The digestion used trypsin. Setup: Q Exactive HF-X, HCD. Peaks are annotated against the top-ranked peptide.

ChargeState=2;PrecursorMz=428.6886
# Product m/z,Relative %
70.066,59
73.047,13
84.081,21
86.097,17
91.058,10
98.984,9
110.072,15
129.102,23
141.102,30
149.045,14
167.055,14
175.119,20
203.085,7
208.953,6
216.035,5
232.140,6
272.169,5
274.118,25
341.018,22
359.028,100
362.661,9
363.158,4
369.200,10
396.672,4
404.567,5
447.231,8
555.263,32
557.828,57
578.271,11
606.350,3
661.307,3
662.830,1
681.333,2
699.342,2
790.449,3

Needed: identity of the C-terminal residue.
It is arginine (R).

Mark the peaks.
110.07: H immonium; 175.12: y1; 232.14: y2; 274.12: a2; 362.66: y6-NH3²⁺; 369.20: y3; 555.26: y5

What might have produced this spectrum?
DWGEHGR
Reliability: high, 95%

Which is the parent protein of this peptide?
Scaffold attachment factor B1 (Safb, D3YXK2), residues 841 to 847.

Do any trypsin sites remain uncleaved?
No missed cleavages.

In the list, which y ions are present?
y1, y2, y3 and y5.

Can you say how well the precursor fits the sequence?
The expected m/z is 428.6885, making the error +0.3 ppm.